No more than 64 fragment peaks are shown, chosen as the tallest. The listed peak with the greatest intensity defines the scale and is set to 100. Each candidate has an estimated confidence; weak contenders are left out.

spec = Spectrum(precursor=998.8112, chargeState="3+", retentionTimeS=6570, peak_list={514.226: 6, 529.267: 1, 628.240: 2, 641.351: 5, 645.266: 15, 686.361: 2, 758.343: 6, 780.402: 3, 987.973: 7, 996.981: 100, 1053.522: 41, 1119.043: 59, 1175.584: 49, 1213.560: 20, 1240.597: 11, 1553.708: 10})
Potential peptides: {"(carb)-LENNMLMLPSVRPQDAGTYVC(cam)TATNR": "40%"}
Precursor neutral mass: 2993.412 Da
Peak assignments: 514.226: b4 | 628.240: b5-NH3 | 645.266: b5 | 758.343: b6 | 987.973: y18-H2O++ | 996.981: y18++ | 1053.522: y19++ | 1119.043: y20++ | 1175.584: y21++ | 1213.560: y11 | 1553.708: y14

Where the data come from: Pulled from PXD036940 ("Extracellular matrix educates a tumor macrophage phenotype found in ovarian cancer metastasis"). The sample is from Homo sapiens. Recorded for this sample: clinical group: ovarian cancer metastasis; extract: ECM enrichment, urea solubilization, trypsin digest. Peptides were generated by digestion with trypsin. Data were collected on Q Exactive.